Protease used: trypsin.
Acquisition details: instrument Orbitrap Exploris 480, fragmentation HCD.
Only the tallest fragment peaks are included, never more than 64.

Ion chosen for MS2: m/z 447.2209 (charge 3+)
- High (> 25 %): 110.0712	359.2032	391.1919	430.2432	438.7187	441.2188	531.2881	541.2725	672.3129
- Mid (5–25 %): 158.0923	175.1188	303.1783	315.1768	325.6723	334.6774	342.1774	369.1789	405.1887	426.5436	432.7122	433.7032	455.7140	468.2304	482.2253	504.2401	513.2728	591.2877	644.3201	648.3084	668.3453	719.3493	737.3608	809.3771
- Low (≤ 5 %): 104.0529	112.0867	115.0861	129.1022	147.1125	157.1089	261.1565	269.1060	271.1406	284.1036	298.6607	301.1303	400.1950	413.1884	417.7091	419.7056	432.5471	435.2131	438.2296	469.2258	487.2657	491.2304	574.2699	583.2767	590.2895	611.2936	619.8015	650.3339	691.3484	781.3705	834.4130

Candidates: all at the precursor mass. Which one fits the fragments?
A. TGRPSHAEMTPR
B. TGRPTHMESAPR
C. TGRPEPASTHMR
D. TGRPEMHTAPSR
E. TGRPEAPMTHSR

TGRPEMHTAPSR, candidate D. b and y ions that find a matching peak: 6 for A, 13 for B, 9 for C, 19 for D and 9 for E.

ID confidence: good, 90%
Ion assignments:
- Imm-M, 104.0529
- Imm-H, 110.0712
- Imm-R-NH3, 112.0867
- y1-H2O, 157.1089
- b3^2, 158.0923
- y1, 175.1188
- MH internal, 269.1060
- b5^2, 271.1406
- b3, 315.1768
- y6-H2O^2, 325.6723
- y6^2, 334.6774
- y3-NH3, 342.1774
- y3, 359.2032
- y7-H2O^2, 391.1919
- y7^2, 400.1950
- b7^2, 405.1887
- y4, 430.2432
- prec-H2O^3, 441.2188
- b8^2, 455.7140
- b9-H2O^2, 482.2253
- b9^2, 491.2304
- y9-H2O^2, 504.2401
- y5-H2O, 513.2728
- y5, 531.2881
- b5, 541.2725
- b11-H2O^2, 574.2699
- b11^2, 583.2767
- y10^2, 591.2877
- y11-NH3^2, 611.2936
- y11^2, 619.8015
- a6, 644.3201
- y6-H2O, 650.3339
- y6, 668.3453
- b6, 672.3129
- y7-H2O, 781.3705
- b7, 809.3771